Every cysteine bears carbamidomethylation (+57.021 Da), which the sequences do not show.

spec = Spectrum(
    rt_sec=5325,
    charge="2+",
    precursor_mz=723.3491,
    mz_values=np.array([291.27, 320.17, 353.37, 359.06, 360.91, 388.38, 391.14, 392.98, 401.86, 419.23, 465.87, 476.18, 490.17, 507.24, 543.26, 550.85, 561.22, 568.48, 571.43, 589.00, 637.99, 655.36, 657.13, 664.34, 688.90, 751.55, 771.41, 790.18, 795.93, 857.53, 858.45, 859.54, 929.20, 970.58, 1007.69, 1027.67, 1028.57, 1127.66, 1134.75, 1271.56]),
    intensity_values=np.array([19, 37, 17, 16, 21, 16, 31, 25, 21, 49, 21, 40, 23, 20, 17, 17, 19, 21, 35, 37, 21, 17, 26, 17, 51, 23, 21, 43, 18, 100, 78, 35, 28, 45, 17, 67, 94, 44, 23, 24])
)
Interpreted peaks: {"655.36": "y5", "857.53": "y7 +SD", "970.58": "y8 +L", "1027.67": "y9 +G", "320.17": "b3 +N(deam)GM(ox)", "419.23": "b4 +V", "476.18": "b5 +G", "657.13": "y12-18^2"}
Best hit: N(deam)GM(ox)VGLSDFFTLK
Certainty: likely, 70%
Other possibilities: another sequence or form (long shot, 30%)

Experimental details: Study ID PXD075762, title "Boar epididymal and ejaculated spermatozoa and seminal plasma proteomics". The biological material was derived from Sus scrofa domesticus. Conditions of this sample: strain: Pietrain; material: epididymal spermatozoa; health: mature fertile; fraction: gel band 14; extract: SDS extraction, SDS-PAGE in-gel tryptic digest. Digestion of the proteins employed trypsin. Data were collected with CID fragmentation on LTQ Orbitrap Velos. Fragment masses are of low resolution, good to about 0.5 m/z.